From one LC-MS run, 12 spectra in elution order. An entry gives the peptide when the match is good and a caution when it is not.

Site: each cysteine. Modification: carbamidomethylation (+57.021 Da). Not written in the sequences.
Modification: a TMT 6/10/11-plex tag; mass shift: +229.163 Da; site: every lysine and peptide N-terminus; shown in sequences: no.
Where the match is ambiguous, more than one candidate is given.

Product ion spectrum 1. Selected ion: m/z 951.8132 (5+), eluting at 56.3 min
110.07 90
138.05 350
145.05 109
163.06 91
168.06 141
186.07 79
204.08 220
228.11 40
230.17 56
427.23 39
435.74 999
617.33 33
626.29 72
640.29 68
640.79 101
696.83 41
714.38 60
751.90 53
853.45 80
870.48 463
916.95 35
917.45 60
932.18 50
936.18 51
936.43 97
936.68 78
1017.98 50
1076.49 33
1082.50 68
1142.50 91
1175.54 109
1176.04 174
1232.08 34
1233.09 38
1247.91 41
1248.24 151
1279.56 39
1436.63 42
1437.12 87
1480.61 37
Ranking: no reliable match

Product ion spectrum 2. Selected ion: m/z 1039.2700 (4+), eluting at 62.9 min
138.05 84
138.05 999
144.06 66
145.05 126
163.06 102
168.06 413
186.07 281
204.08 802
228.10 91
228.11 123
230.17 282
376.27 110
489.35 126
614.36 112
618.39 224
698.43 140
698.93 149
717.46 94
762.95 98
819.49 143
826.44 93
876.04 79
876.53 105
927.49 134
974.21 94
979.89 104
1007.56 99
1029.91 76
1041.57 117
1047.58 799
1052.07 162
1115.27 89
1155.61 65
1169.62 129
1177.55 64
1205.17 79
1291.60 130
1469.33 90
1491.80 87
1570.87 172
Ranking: {"SNVSVEENVILEKPSHVELK carrying about 1216 Da of N-glycan of unsettled composition": "strong, 90%"}
What each peak is: 376.27 is y1, 489.35 is y2, 618.39 is y3, 717.46 is y4, 698.43 is y8 2+, 762.95 is y9 2+, 819.49 is y10 2+, 876.04 is y11 2+, 138.05 is oxonium HexNAc fragment, 144.06 is oxonium HexNAc fragment, 168.06 is oxonium HexNAc-2H2O, 186.07 is oxonium HexNAc-H2O, 204.08 is oxonium HexNAc, 979.89 is Y0 3+, 1047.58 is Y1 3+, 1115.27 is Y2 3+, 1469.33 is Y0 2+, 1570.87 is Y1 2+, 230.17 is whole tag, 698.93 is y8 2+ iso1, 876.53 is y11 2+ iso1

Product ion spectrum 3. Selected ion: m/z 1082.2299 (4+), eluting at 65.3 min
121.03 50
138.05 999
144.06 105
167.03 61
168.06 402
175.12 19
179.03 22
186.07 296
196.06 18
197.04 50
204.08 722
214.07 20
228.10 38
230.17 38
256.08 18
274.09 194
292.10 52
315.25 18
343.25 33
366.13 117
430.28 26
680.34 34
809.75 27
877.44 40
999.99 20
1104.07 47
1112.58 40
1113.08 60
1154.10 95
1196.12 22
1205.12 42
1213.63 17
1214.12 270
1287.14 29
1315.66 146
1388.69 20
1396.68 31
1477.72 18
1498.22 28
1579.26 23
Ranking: {"ISPGKNATGMEVGWYR with an N-glycan of about 2102 Da, composition not settled": "strong, 90%"}
What each peak is: 175.12 is y1, 680.34 is y5, 343.25 is b1, 430.28 is b2, 315.25 is a1, 138.05 is oxonium HexNAc fragment, 144.06 is oxonium HexNAc fragment, 168.06 is oxonium HexNAc-2H2O, 186.07 is oxonium HexNAc-H2O, 204.08 is oxonium HexNAc, 366.13 is oxonium HexHexNAc, 809.75 is Y1 3+, 1112.58 is Y0 2+, 1214.12 is Y1 2+, 1315.66 is Y2 2+, 1388.69 is Y2+Fuc 2+, 1396.68 is Y3 2+, 1477.72 is Y4 2+, 1113.08 is Y0 2+ iso1

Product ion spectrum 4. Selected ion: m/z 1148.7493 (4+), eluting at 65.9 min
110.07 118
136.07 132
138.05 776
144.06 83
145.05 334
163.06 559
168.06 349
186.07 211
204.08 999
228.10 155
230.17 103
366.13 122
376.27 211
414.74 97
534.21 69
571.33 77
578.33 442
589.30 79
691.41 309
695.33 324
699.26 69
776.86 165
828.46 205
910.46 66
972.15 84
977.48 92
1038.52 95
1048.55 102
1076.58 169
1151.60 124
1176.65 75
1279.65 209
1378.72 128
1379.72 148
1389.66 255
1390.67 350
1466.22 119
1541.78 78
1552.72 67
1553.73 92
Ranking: unassigned

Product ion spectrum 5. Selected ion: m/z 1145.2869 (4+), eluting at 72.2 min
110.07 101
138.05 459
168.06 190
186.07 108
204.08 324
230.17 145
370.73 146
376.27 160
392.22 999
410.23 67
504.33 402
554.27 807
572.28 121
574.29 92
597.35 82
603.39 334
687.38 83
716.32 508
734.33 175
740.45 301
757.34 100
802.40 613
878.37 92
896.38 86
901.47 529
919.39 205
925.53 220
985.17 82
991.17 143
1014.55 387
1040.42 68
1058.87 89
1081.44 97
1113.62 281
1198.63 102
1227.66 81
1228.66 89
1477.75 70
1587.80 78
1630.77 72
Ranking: unidentified

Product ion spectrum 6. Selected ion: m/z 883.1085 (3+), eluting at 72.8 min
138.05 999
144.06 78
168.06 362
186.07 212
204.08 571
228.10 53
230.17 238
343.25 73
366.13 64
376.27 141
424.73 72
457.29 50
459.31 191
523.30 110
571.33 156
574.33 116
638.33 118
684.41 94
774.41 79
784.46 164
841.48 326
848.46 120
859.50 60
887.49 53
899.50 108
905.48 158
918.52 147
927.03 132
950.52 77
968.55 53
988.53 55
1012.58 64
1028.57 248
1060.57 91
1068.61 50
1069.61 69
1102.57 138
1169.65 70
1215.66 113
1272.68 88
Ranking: no reliable match

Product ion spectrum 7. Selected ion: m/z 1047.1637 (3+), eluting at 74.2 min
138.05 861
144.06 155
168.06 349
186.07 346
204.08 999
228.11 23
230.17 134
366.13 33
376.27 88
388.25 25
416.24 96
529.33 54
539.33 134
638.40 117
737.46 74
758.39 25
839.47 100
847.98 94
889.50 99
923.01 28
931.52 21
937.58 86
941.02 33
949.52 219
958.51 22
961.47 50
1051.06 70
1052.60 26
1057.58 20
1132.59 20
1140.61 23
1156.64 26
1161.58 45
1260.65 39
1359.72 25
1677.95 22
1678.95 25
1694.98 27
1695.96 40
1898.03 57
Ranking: {"WINDTVVVYK plus an N-glycan near 1444 Da; its composition is open": "strong, 90%"}
What each peak is: 376.27 is y1, 539.33 is y2, 638.40 is y3, 737.46 is y4, 937.58 is y6, 1052.60 is y7, 416.24 is b1, 529.33 is b2, 758.39 is b4, 958.51 is b6, 1057.58 is b7, 1156.64 is b8, 388.25 is a1, 138.05 is oxonium HexNAc fragment, 144.06 is oxonium HexNAc fragment, 168.06 is oxonium HexNAc-2H2O, 186.07 is oxonium HexNAc-H2O, 204.08 is oxonium HexNAc, 366.13 is oxonium HexHexNAc, 847.98 is Y0 2+, 949.52 is Y1 2+, 1051.06 is Y2 2+, 230.17 is whole tag

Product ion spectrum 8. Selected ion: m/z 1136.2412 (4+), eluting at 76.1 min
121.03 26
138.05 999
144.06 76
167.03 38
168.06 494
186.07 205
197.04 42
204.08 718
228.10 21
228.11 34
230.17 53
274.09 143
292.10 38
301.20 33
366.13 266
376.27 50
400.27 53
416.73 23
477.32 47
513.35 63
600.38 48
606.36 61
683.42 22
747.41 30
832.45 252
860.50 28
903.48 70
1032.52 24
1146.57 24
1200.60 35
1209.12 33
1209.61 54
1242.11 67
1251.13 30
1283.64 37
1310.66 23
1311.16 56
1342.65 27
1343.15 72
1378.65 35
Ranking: no confident match

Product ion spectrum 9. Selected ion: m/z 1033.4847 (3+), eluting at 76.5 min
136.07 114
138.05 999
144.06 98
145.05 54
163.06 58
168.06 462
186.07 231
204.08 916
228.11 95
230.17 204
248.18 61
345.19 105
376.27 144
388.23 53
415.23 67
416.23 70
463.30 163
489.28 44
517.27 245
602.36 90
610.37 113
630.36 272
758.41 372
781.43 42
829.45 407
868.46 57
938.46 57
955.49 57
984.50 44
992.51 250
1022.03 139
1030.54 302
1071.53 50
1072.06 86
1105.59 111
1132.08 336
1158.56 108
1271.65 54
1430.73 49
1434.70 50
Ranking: {"DATIQAYLSSGNFSK with an N-glycan of about 1038 Da, composition not settled": "strong, 90%"}
What each peak is: 376.27 is y1, 463.30 is y2, 610.37 is y3, 781.43 is y5, 868.46 is y6, 955.49 is y7, 1430.73 is y11, 345.19 is b1, 416.23 is b2, 517.27 is b3, 630.36 is b4, 758.41 is b5, 829.45 is b6, 992.51 is b7, 1105.59 is b8, 938.46 is y7-NH3, 388.23 is a2, 489.28 is a3, 602.36 is a4, 138.05 is oxonium HexNAc fragment, 144.06 is oxonium HexNAc fragment, 168.06 is oxonium HexNAc-2H2O, 186.07 is oxonium HexNAc-H2O, 204.08 is oxonium HexNAc, 1030.54 is Y0 2+, 1132.08 is Y1 2+, 136.07 is imm(Y), 230.17 is whole tag

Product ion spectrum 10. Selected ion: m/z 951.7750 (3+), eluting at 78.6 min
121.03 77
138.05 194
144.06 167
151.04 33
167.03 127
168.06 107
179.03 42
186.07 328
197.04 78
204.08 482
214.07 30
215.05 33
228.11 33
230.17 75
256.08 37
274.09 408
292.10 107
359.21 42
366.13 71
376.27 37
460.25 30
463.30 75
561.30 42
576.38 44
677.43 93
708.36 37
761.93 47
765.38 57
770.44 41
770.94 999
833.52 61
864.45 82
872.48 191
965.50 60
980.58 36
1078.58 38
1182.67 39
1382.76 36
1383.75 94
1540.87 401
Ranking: {"ETTFGVTLSK with O-linked sugar of composition HexNAc2Hex2NeuAc2 (+1312.455 Da) (unlocalised)": "strong, 90%"}
What each peak is: 376.27 is y1, 463.30 is y2, 576.38 is y3, 677.43 is y4, 833.52 is y6, 980.58 is y7, 1182.67 is y9, 359.21 is b1, 460.25 is b2, 561.30 is b3, 708.36 is b4, 765.38 is b5, 864.45 is b6, 965.50 is b7, 1078.58 is b8, 138.05 is oxonium HexNAc fragment, 144.06 is oxonium HexNAc fragment, 168.06 is oxonium HexNAc-2H2O, 186.07 is oxonium HexNAc-H2O, 204.08 is oxonium HexNAc, 274.09 is oxonium NeuAc-H2O, 292.10 is oxonium NeuAc, 366.13 is oxonium HexHexNAc, 770.94 is Y0 2+, 872.48 is Y1 2+, 1540.87 is Y0, 230.17 is whole tag

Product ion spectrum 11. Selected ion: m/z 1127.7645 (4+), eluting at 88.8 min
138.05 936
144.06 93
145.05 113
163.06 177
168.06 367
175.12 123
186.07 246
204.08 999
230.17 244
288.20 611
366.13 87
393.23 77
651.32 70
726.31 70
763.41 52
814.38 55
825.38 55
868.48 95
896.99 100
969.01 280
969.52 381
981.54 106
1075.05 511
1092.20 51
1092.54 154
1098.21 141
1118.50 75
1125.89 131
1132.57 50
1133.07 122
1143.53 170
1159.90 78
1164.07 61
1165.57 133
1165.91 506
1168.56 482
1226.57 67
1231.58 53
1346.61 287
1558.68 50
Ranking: unknown

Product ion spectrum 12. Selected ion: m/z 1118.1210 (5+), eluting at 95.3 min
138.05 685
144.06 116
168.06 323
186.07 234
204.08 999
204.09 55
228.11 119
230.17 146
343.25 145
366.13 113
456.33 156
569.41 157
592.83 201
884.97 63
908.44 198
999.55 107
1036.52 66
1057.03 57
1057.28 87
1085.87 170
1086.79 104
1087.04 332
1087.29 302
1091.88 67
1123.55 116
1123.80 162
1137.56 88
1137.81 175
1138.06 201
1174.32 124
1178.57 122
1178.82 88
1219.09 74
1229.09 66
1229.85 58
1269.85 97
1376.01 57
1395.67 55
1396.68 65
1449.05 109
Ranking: not identified

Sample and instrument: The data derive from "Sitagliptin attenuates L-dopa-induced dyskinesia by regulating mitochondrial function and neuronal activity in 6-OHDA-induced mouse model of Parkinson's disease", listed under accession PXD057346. Species of origin: Mus musculus. Proteins were proteolysed with trypsin. For these measurements the instrument was Orbitrap Exploris 240 and fragmentation was done by HCD.